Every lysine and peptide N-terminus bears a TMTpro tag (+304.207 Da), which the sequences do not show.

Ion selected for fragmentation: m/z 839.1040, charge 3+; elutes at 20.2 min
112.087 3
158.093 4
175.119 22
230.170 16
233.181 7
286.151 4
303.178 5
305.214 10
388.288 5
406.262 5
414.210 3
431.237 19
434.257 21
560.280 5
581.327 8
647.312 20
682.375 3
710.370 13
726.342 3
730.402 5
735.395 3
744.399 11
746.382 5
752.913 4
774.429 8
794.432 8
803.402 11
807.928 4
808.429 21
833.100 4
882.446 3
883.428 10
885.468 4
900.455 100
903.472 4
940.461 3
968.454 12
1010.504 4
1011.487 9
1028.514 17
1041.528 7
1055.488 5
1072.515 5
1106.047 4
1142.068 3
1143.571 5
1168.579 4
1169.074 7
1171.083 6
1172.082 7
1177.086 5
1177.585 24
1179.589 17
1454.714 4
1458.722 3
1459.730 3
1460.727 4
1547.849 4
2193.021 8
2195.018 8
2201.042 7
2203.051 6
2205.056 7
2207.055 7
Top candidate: EFEEESKQPGVSEQQR
Confidence in the match: very high
Elemental formula: C95[13C]14H173N25[15N]4O38
Share of listed intensity explained: 66%
Bond coverage: 14 of 15
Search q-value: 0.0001
Taxon: Mus musculus
Observed mass: 2514.290 Da
Stretches of unproven order: none
Assignments:
112.09: imm(R-NH3)
158.09: y1-NH3
175.12: y1
286.15: y2-NH3
303.18: y2
305.21: tag ion
406.26: a1
414.21: y3-NH3
431.24: y3
434.26: b1
560.28: y4
581.33: b2
647.31: y5
682.38: a3
710.37: b3
735.40: b7-H2O^2+
744.40: b7^2+
746.38: y6
774.43: y11^2+
803.40: y7
808.43: b8^2+
833.10: parent-H2O^3+
882.45: y8-H2O
883.43: y8-NH3
885.47: b10^2+
900.46: y8
903.47: y13^2+
940.46: a5
968.45: b5
1010.50: y9-H2O
1011.49: y9-NH3
1028.51: y9
1041.53: y15^2+
1055.49: b6
1547.85: y11

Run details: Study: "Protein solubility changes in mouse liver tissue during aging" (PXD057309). The analysed material came from Mus musculus. The sample: run type: fraction series; material: liver; fraction: 15. Digest: trypsin. Mass spectrometer: Orbitrap Exploris 480. Fragmentation method: HCD.